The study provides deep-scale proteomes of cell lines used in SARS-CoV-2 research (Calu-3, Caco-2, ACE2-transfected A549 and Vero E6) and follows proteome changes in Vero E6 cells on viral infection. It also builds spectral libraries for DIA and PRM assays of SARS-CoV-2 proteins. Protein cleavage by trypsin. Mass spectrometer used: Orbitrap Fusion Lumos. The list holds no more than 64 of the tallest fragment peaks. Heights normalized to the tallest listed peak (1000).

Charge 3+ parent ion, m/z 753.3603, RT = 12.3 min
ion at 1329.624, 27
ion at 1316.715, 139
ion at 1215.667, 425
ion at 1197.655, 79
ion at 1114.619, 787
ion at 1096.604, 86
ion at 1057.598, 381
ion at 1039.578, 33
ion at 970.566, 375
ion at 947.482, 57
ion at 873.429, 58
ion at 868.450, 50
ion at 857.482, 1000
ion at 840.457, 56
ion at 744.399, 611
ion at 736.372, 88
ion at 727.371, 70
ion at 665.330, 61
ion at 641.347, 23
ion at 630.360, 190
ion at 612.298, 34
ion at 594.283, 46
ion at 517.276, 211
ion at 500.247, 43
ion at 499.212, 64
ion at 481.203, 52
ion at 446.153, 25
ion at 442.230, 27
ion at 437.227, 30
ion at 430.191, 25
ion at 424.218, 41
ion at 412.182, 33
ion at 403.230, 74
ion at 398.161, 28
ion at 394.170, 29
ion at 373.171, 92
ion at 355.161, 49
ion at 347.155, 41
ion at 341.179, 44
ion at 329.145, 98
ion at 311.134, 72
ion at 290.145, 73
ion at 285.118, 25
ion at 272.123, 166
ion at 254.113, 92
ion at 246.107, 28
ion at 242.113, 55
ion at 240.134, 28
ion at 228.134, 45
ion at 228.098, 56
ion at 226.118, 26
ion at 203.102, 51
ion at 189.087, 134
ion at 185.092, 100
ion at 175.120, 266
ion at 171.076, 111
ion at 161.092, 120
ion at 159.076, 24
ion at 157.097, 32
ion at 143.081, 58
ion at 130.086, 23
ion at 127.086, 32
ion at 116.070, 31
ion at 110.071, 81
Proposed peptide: EIHSDIFSPMDIHAFSQQR
Estimated probability: 70%
Lower-ranked matches: SPSASSLSSM[Oxidation]SSVASSVSSRPSR as its M+1 isotope, 5%; none of these, 25%
More than one sequence is compatible with the scan.
What each peak is (first sequence): 175.120: y1; 736.372: y6; 110.071: Imm-H; 665.330: y5; 873.429: y7; 437.227: y7++; 1329.624: y11